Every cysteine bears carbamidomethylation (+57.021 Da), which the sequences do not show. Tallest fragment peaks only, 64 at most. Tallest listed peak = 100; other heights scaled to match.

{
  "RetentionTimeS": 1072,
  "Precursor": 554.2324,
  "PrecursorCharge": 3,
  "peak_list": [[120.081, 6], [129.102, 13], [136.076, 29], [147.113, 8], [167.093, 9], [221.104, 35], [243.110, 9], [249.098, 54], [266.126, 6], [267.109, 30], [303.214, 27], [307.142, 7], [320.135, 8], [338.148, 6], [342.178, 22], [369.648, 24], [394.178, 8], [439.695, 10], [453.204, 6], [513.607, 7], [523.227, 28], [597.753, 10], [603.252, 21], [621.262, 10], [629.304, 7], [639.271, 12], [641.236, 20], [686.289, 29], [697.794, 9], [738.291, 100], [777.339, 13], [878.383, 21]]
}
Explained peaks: 147.11 = y1, 307.14 = y2, 394.18 = y3, 641.24 = y5, 738.29 = y6, 369.65 = y6²⁺, 597.75 = y10²⁺, 697.79 = y12²⁺, 267.11 = b2, 338.15 = b3, 639.27 = b6, 320.14 = b6²⁺, 129.10 = y1-H2O, 249.10 = b2-H2O, 621.26 = b6-H2O, 453.20 = b8-H2O²⁺, 120.08 = Imm-F
Peptide call: EHAETAFHPSCSCK (0.99)
Modified residues: only the fixed ones | Formula: C68H101N21O24S2 | Theoretical neutral mass: 1659.6770 Da | Explained intensity: 55% | Backbone bonds with an ion: 9 of 13 | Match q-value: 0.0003 | Neutral mass: 1659.675 Da

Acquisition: Cleavage enzyme: trypsin. MS instrument: Q Exactive Plus | fragmentation: HCD.